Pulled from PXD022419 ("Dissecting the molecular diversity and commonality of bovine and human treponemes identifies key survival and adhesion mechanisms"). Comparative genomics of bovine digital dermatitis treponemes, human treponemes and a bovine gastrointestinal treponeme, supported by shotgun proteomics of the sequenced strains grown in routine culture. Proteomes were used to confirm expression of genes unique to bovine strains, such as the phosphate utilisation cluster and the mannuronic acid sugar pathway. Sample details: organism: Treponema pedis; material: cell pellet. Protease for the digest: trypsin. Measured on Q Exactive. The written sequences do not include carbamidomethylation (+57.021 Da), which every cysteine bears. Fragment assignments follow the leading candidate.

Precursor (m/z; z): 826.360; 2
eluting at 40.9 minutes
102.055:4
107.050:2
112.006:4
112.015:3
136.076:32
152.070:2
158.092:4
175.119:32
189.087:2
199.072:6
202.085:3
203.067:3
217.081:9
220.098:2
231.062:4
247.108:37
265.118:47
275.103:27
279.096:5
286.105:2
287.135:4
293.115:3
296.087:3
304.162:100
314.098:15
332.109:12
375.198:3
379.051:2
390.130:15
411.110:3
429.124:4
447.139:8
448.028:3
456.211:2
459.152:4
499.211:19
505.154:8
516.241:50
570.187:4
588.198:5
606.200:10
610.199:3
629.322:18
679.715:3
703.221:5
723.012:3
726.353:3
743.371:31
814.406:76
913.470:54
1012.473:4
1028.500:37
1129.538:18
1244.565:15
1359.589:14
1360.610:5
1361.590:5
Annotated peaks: a(1) at 102.06 | imm Y at 136.08 | y(1)-NH3 at 158.09 | y(1) at 175.12 | int(DT-CO) at 189.09 | int(DT-H2O) at 199.07 | int(DD-CO) at 203.07 | int(DT) at 217.08 | int(DD) at 231.06 | a(2) at 265.12 | b(2)-H2O at 275.10 | int(YD) at 279.10 | y(2)-NH3 at 287.14 | b(2) at 293.12 | y(2) at 304.16 | int(DDT-H2O) at 314.10 | int(DDT) at 332.11 | b(3)-H2O at 390.13 | int(DDTD) at 447.14 | y(4)-NH3 at 499.21 | b(4)-H2O at 505.15 | y(4) at 516.24 | b(5)-H2O at 606.20 | y(5) at 629.32 | y(6)-NH3 at 726.35 | y(6) at 743.37 | y(7) at 814.41 | y(8) at 913.47 | y(9) at 1028.50 | y(10) at 1129.54 | y(11) at 1244.57 | y(12) at 1359.59
Leading candidate: EYDDTDVANLPDER
Certainty: firm
Modified residues: none
Calculated mass: 1650.7009 Da
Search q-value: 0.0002
Order not shown by the fragments: E1-Y2, P11-D12